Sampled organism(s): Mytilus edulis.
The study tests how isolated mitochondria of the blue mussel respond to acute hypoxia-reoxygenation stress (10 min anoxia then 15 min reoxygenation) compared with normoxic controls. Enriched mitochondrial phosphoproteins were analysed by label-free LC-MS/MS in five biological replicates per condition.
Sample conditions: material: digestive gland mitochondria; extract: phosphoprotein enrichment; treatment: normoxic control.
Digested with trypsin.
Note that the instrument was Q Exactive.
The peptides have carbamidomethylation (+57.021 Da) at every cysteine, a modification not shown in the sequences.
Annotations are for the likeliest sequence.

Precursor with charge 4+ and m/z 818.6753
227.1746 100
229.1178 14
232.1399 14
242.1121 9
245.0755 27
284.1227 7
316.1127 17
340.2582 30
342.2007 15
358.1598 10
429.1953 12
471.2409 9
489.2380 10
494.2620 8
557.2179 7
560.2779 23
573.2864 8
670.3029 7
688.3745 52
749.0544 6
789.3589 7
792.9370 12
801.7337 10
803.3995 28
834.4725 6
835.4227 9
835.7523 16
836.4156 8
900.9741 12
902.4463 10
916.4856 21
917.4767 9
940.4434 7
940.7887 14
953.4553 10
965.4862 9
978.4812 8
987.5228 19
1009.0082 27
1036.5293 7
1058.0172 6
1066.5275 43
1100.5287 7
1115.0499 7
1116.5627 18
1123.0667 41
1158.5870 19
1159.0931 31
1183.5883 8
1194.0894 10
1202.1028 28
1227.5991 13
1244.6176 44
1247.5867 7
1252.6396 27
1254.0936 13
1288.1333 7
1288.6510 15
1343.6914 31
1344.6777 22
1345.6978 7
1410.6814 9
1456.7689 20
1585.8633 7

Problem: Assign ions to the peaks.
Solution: 232.1399 -> y2 | 489.2380 -> y4 | 560.2779 -> y5 | 688.3745 -> y6 | 803.3995 -> y7 | 916.4856 -> y8 | 987.5228 -> y9 | 494.2620 -> y9(2+) | 1116.5627 -> y10 | 1244.6176 -> y11 | 1343.6914 -> y12 | 1456.7689 -> y13 | 792.9370 -> y14(2+) | 900.9741 -> y16(2+) | 965.4862 -> y17(2+) | 1009.0082 -> y18(2+) | 1066.5275 -> y19(2+) | 1123.0667 -> y20(2+) | 749.0544 -> y20(3+) | 1158.5870 -> y21(2+) | 1202.1028 -> y22(2+) | 801.7337 -> y22(3+) | 1252.6396 -> y23(2+) | 835.4227 -> y23(3+) | 1288.1333 -> y24(2+) | 940.4434 -> y26(3+) | 227.1746 -> b2 | 340.2582 -> b3 | 1227.5991 -> y11-NH3 | 1058.0172 -> y19-NH3(2+) | 229.1178 -> internal LD | 245.0755 -> internal DE | 316.1127 -> internal DEA | 342.2007 -> internal LLD | 358.1598 -> internal LDE | 429.1953 -> internal LDEA | 471.2409 -> internal LLDE | 835.7523 -> y23(3+)+i | 1159.0931 -> y21(2+)+i

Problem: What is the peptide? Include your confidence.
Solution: ILLLDEATSALDSESEKLVQEALDKAQEGR
Confidence: firm
Other candidates: none in contention

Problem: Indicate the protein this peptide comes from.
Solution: ABCB1 (MEDL_34698, A0A8S3SN35), residues 1020 to 1049.

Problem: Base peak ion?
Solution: Peak m/z 227.1746 -> b2: the first 2 residues (IL), charge 1+.

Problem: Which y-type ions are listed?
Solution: y2, y4, y5, y6, y7, y8, y9, y10, y11, y12, y13, y14, y16, y17, y18, y19, y20, y21, y22, y23, y24 and y26.